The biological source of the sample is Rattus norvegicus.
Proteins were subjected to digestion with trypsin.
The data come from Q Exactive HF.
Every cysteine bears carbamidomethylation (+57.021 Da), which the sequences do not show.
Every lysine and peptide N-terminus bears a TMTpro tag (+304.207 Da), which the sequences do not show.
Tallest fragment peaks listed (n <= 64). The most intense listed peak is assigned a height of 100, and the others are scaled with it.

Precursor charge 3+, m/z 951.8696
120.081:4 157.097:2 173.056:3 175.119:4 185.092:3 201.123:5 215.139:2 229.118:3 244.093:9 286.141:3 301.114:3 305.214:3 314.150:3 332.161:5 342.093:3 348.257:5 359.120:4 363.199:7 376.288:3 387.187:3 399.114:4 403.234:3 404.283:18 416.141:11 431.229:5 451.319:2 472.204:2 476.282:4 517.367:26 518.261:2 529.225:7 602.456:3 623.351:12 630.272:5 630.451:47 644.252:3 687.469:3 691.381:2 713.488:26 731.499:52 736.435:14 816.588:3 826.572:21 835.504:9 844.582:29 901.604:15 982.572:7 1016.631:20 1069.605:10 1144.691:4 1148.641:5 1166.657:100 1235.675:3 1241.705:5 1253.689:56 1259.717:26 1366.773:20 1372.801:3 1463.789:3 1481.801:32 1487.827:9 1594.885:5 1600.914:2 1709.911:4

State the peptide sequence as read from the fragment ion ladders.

Precursor: m/z 951.8696; charge: 3+; neutral mass: 2852.587 Da.

In the y series, reading runs from the C-terminus and begins at water plus a proton (19.018):
y1 175.119: +156.101 = R
y3 363.199: +188.080 = a gap consistent with G + M, or S + T
y4 476.282: +113.083 = L/I
y5 623.351: +147.069 = F
y6 736.435: +113.084 = L/I
y7 835.504: +99.069 = V
y8 982.572: +147.068 = F
y9 1069.605: +87.033 = S
y10 1166.657: +97.052 = P
y11 1253.689: +87.032 = S
y12 1366.773: +113.084 = L/I
y13 1481.801: +115.028 = D
y14 1594.885: +113.084 = L/I
y15 1709.911: +115.026 = D
The whole peptide (MH+) lies 1143.68 above the last y ion, matching an unresolved gap

b ladder, read from the N-terminal end, beginning with a proton (1.007):
b1 404.283: +403.276 = V with the terminal +304.21
b2 517.367: +113.084 = L/I
b3 630.451: +113.084 = L/I
b4 731.499: +101.048 = T
b5 844.582: +113.083 = L/I
b6 901.604: +57.022 = G
b7 1016.631: +115.027 = D
b8 1144.691: +128.060 = Q
b9 1259.717: +115.026 = D
b10 1372.801: +113.084 = L/I
b11 1487.827: +115.026 = D
b12 1600.914: +113.087 = L/I

What the steps support is VLLTLGDQDLDLSPSFVLFL<gap 188.080>R; they leave the rest open. Leu and Ile weigh the same, so both are written L.

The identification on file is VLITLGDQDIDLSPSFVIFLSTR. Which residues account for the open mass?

ST weighs 188.080, for the gap of 188.080.
The whole peptide comes to 2852.586 Da, against 2852.587 measured.

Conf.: 99%
Annotated peaks: 175.12: y1 | 363.20: y3 | 476.28: y4 | 623.35: y5 | 736.44: y6 | 835.50: y7 | 982.57: y8 | 1069.61: y9 | 1166.66: y10 | 1253.69: y11 | 1366.77: y12 | 1481.80: y13 | 1594.89: y14 | 1709.91: y15 | 404.28: b1 | 517.37: b2 | 630.45: b3 | 731.50: b4 | 844.58: b5 | 901.60: b6 | 1016.63: b7 | 1144.69: b8 | 1259.72: b9 | 1372.80: b10 | 1487.83: b11 | 1600.91: b12 | 1148.64: y10-H2O | 1235.68: y11-H2O | 1463.79: y13-H2O | 713.49: b4-H2O | 826.57: b5-H2O | 1241.71: b9-H2O | 376.29: a1 | 602.46: a3 | 816.59: a5 | 157.10: SP-CO internal | 173.06: GD internal | 185.09: SP internal | 201.12: LS internal | 215.14: IT internal | 229.12: DI internal | 244.09: DQ internal | 286.14: LGD internal | 301.11: GDQ internal | 314.15: PSF-H2O internal | 332.16: PSF internal | 359.12: DQD internal | 387.19: TLGD internal | 416.14: GDQD internal | 431.23: PSFV internal | 472.20: DQDI internal | 691.38: PSFVIF internal | 120.08: imm(F) | 305.21: tag ion